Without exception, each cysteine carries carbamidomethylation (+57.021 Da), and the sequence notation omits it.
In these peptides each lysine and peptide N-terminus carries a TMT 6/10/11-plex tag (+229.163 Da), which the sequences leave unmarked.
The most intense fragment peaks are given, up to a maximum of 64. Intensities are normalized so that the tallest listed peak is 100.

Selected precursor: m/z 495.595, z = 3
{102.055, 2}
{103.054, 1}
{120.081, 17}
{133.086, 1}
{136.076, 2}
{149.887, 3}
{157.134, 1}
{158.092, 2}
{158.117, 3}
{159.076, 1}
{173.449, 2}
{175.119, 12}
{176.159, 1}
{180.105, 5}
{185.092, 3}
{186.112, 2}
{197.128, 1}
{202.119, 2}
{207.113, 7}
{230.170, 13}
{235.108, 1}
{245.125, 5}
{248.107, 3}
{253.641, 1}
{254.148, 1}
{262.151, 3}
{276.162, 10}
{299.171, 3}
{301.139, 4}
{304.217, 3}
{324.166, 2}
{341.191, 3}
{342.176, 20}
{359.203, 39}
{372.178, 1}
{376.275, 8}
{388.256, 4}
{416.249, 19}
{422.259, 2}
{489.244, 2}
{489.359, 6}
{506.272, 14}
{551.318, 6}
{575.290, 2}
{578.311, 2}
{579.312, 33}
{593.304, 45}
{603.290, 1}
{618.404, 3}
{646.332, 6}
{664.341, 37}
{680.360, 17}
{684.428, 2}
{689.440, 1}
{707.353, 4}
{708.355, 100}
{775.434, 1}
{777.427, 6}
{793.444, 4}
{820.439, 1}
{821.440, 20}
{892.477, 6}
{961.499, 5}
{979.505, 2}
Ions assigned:
175.119 y1 +R
262.151 y2 +S
359.203 y3 +P
180.105 y3++
506.272 y4 +F
253.641 y4++
593.304 y5 +S
664.341 y6 +A
777.427 y7 +I
416.249 b1 +W
579.312 b2 +Y
708.355 b3 +E
821.440 b4 +I
892.477 b5 +A
979.505 b6 +S
158.092 y1-NH3
245.125 y2-NH3
341.191 y3-H2O
342.176 y3-NH3
489.244 y4-NH3
575.290 y5-H2O
646.332 y6-H2O
961.499 b6-H2O
388.256 a1
551.318 a2
680.360 a3
793.444 a4
159.076 int(AS)
185.092 int(PS)
207.113 int(SF-CO)
235.108 int(SF)
102.055 immonium E
120.081 immonium F
136.076 immonium Y
230.170 whole tag
Sequence: WYEIASFPSR (near certain)
PTMs: only the fixed ones
Chemical formula: C68[13C]4H102N15[15N]O18
Monoisotopic mass: 1483.7663 Da
Bond coverage: 9 of 9
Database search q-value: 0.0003
Observed mass: 1483.763 Da
Residues whose order the peaks leave open: none

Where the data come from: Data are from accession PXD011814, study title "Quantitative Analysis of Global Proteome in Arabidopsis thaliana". Material from Arabidopsis thaliana was analysed. Experimental condition: material: seedling. Digested with trypsin. How were the spectra acquired? On Q Exactive, using HCD.